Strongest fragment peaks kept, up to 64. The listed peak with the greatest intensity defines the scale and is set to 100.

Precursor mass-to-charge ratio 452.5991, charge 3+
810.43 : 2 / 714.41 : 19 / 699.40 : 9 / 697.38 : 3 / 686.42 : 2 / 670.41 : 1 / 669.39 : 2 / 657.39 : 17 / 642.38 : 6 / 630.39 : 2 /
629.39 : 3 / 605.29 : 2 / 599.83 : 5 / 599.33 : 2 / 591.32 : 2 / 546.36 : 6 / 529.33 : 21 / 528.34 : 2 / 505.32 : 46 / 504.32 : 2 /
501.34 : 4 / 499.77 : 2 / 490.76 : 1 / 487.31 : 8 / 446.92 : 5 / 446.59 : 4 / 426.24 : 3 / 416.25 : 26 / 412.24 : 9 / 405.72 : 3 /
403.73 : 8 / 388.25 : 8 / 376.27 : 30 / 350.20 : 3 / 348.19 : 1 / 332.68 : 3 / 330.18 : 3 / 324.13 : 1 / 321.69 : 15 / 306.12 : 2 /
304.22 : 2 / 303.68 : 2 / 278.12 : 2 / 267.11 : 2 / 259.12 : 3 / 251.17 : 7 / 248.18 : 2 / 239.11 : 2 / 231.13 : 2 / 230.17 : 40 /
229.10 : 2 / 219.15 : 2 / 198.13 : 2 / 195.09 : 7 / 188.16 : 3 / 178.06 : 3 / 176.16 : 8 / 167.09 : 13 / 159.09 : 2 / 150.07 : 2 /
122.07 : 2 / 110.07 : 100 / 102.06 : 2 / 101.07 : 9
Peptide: [TMT6plex]-WLQGHEK[TMT6plex]
Certainty: firm
Monoisotopic mass: 1354.7763 Da
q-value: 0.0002
Neutral mass: 1354.775 Da
Specificity: one end was not made by the enzyme
Order taken from the database: none
What each peak is:
imm. Q: 101.07
imm. E: 102.06
imm. H: 110.07
imm. W: 159.09
GH-CO internal: 167.09
GH internal: 195.09
cleaved tag: 230.17
HE-CO internal: 239.11
HE internal: 267.11
GHE-H2O internal: 306.12
y_3++: 321.69
GHE internal: 324.13
y_4++: 350.20
y_1+: 376.27
a_1+: 388.25
y_5-NH3++: 405.72
b_1+: 416.25
b_5++: 426.24
prec-H2O+++: 446.59
prec-NH3+++: 446.92
y_2-H2O+: 487.31
b_6++: 490.76
a_2+: 501.34
y_2+: 505.32
b_2+: 529.33
a_3+: 629.39
y_3+: 642.38
b_3+: 657.39
a_4+: 686.42
b_4-NH3+: 697.38
y_4+: 699.40
b_4+: 714.41
y_5-NH3+: 810.43

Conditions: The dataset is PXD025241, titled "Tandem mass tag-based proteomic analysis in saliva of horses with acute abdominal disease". The sample derives from Equus caballus. Sample details: material: saliva; mixed conditions: acute abdominal disease and healthy horses with pooled internal standard. Peptides were produced with trypsin as the protease. Data acquired on Q Exactive Plus.